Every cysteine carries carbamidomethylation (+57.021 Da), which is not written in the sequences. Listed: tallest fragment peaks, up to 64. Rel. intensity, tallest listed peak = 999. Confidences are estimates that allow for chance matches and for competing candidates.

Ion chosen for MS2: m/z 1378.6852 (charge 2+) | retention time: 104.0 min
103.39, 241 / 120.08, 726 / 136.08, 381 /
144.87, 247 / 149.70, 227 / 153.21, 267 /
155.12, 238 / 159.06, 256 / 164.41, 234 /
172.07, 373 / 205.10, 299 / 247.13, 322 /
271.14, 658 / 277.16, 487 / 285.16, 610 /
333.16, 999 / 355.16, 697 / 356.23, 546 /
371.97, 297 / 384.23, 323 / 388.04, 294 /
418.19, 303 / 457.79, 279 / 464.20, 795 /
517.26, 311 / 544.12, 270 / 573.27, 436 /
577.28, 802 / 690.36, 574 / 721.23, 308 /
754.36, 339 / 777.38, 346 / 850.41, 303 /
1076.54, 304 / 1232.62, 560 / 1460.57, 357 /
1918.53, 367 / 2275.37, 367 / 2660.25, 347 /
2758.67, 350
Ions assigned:
mz,ion
120.08,F immonium
136.08,Y immonium
205.10,b2
247.13,y2
271.14,VGN internal
285.16,GNI internal
333.16,b3
355.16,PEQ internal
384.23,LVGN internal
418.19,y4
464.20,b4
517.26,y5
573.27,PEQAF internal
577.28,b5
690.36,b6
777.38,b7
1076.54,b10
Suggested sequence: GFQMILSGELDSLPEQAFYLVGNID, probability 90%
Mods: none; Theoretical neutral mass: 2755.3415 Da; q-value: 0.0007; Measured neutral mass: 2755.356 Da; Cleavage: one end was not made by the enzyme; Residues the ladder does not order: G1-F2, G8-L10, D11-L20, G22-N23, I24-D25

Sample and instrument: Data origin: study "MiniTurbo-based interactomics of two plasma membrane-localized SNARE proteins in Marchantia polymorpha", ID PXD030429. The sample analysed here came from Marchantia polymorpha. Proteins were proteolysed with trypsin. Instrument used: Q Exactive. Fragmentation used: HCD.